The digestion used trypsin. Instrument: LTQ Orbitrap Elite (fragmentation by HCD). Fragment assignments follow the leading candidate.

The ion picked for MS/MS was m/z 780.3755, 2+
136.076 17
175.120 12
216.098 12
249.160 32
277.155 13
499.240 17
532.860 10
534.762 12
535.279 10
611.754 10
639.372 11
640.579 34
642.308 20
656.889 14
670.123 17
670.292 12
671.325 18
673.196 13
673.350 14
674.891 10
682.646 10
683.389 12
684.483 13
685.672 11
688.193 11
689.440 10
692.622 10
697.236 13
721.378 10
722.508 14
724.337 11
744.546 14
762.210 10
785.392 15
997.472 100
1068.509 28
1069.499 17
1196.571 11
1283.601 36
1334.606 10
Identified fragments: imm(Y) at 136.076 | y1 at 175.120 | int SGA at 216.098 | a2 at 249.160 | b2 at 277.155 | y8 2+ at 499.240 | y9 2+ at 534.762 | y12 2+ at 642.308 | y6 at 785.392 | y8 at 997.472 | y9 at 1068.509 | y11 at 1196.571 | y12 at 1283.601
What it could be:
1) LYSGAAPDTDEKHR [fairly confident]
Mods: none | Formula: C66H102N20O24 | Calculated mass: 1558.7376 Da | Error: -0.7 ppm | Share of listed intensity explained: 48% | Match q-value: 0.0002 | Measured neutral mass: 1558.736 Da | Stretches of unproven order: L1-Y2, G4-A5, P7-D8, T9-H13